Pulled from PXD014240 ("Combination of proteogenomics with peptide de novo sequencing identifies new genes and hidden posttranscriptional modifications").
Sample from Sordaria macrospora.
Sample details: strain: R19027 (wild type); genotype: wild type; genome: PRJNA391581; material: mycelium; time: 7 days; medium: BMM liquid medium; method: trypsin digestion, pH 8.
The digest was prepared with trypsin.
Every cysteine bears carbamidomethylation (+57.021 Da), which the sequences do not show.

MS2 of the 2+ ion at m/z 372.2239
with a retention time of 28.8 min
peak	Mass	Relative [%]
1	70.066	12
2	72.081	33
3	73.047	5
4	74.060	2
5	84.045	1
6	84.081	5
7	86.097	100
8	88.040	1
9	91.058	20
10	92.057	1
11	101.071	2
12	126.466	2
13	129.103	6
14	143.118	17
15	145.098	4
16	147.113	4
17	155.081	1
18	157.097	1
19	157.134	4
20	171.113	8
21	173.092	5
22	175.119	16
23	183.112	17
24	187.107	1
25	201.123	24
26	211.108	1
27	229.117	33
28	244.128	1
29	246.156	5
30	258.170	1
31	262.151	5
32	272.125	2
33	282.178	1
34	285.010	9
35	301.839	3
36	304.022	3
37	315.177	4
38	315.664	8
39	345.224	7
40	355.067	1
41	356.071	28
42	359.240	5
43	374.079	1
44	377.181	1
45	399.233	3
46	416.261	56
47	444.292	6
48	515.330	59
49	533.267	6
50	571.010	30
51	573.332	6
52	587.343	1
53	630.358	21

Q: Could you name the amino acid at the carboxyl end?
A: It is arginine (R).

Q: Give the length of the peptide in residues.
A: 7 amino acid residues.

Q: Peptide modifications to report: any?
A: Negative.

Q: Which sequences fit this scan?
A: IGEVVAR
Confidence: very high

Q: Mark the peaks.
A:
72.081,immonium V
84.045,immonium E-H2O
86.097,immonium L/I
143.118,a_2
171.113,b_2
175.119,y_1
246.156,y_2
345.224,y_3
444.292,y_4
573.332,y_5
630.358,y_6

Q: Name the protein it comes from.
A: KOW domain-containing protein (SMACR_06238, A0A8S8ZMT1), residues 343 to 349.

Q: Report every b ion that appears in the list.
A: b2.